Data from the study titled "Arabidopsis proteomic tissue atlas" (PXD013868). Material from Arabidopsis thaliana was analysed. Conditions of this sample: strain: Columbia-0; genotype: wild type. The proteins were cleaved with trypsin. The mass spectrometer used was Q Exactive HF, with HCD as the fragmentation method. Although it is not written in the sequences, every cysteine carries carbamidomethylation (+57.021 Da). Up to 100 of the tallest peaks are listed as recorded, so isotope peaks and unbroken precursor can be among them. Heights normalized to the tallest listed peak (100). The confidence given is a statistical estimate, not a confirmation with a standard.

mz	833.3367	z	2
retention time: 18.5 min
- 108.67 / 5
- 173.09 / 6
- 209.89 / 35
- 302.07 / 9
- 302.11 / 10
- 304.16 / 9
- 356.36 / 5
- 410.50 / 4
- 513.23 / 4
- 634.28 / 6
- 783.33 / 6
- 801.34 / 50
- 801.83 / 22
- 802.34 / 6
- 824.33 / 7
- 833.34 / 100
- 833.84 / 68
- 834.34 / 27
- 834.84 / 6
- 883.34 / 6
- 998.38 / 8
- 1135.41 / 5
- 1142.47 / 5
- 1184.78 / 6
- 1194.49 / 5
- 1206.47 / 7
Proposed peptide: TAASEAHDSM(ox)ESEER
Confidence: strong, 90%
Other candidates: none found
Modifications: oxidation on M10 | Calculated monoisotopic mass: 1664.6584 Da | Intensity explained: 79% | Cleavages seen: 5 of 14 | Precursor neutral mass: 1664.659 Da
Fragment ions: 173.09 is b2; 304.16 is y2; 513.23 is b6-H2O; 783.33 is b8; 801.34 is precursor-CH4SO++; 801.83 is precursor-CH4SO++ iso1; 802.34 is precursor-CH4SO++ iso2; 824.33 is precursor-H2O++; 833.34 is precursor++; 833.84 is precursor++ iso1; 834.34 is precursor++ iso2; 834.84 is precursor++ iso3; 883.34 is y7; 998.38 is y8; 1142.47 is y10-CH4SO; 1206.47 is y10